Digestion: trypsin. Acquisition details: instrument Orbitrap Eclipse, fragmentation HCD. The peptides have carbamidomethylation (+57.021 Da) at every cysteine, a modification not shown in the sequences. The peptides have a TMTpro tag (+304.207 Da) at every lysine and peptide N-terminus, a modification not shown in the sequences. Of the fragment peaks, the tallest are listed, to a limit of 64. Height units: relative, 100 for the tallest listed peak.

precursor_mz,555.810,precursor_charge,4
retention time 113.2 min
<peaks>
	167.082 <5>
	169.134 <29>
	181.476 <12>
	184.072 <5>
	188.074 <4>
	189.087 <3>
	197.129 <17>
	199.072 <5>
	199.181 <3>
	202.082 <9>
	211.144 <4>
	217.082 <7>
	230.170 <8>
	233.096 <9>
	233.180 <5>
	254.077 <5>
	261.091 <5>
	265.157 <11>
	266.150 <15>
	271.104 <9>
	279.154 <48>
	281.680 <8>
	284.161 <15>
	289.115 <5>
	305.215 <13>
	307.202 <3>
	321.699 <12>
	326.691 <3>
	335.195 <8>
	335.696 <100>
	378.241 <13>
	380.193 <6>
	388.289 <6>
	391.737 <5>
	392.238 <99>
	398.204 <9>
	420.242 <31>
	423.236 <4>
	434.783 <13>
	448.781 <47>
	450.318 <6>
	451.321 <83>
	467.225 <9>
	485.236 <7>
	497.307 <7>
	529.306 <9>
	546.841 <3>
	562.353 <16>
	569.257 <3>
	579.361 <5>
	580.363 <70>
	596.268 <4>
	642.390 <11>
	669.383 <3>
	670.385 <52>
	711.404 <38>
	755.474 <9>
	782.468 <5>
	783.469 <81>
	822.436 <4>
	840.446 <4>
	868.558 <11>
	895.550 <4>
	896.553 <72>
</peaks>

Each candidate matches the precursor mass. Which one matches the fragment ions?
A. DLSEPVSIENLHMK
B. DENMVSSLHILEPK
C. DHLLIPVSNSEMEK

Answer: C
Count the b and y ions that match: 2 for A, 2 for B and 14 for C.

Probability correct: 0.99
Assignments:
335.696 b3^2
392.238 b4^2
451.321 y1
783.469 b4
896.553 b5
580.363 y2
670.385 b3
279.154 b2^2
448.781 b5^2
711.404 y3
420.242 b1
169.134 internal-PV-28
197.129 internal-PV
562.353 y2-18
284.161 internal-PVS
266.150 internal-PVS-18
305.215 whole tag
868.558 a5
642.390 a3
398.204 internal-PVSN
271.104 internal-SNS-18
755.474 a4
529.306 a2
233.096 internal-EM-28
202.082 internal-SN
281.680 y2-18^2
497.307 b6^2
217.082 internal-SE
485.236 internal-PVSNS
199.072 internal-SE-18
261.091 internal-EM
184.072 internal-SN-18
289.115 internal-SNS
840.446 y4
822.436 y4-18
211.144 internal-IP
326.691 b3-18^2
546.841 b7^2
189.087 internal-SE-28